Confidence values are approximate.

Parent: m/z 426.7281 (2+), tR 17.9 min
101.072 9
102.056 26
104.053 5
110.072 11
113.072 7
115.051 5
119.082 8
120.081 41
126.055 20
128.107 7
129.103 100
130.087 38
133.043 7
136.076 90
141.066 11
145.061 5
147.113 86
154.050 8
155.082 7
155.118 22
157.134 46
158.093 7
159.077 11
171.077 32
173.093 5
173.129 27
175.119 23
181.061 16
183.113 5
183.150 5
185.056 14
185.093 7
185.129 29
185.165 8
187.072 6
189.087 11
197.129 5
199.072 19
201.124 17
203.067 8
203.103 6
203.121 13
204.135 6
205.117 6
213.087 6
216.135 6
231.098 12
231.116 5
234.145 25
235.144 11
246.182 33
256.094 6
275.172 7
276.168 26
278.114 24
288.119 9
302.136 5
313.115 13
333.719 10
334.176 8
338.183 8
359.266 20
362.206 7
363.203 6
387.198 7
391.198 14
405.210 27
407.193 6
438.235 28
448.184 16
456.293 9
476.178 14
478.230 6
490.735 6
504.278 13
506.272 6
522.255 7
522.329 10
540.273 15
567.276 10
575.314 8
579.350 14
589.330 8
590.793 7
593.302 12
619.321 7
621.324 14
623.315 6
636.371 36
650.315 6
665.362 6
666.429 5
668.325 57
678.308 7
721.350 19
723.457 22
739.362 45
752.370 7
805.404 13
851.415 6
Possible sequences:
1. IATEGFSK (secure, 98%)
Modified residues: none | Monoisotopic mass: 851.4389 Da | Backbone bonds with an ion: 6 of 7 | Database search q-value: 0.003 | Observed mass: 851.442 Da | Order not shown by the fragments: G5-F6
Interpreted peaks:
y1-H2O	129.103
y1	147.113
y6	668.325
a2	157.134
y7	739.362
immonium F	120.081
y1-NH3	130.087
b2	185.129
y4	438.235
immonium E	102.056
y2	234.145
y7-H2O	721.350
y5	567.276
internal TEG	288.119
y6-H2O	650.315
y3-H2O	363.203
y2-H2O	216.135
internal ATE	302.136
Probable co-eluting peptide: ESGGYLVK, charge 2, m/z 426.73; its peaks: y2 246.182, y3 359.266, y4 522.329, y5 579.350, y6 636.371

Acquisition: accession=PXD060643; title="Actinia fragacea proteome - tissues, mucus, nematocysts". Origin (species): Actinia fragacea. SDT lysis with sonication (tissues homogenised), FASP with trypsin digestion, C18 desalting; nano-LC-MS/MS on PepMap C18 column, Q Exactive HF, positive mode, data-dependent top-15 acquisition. Digestion enzyme: trypsin. MS instrument: Q Exactive HF | fragmentation: HCD.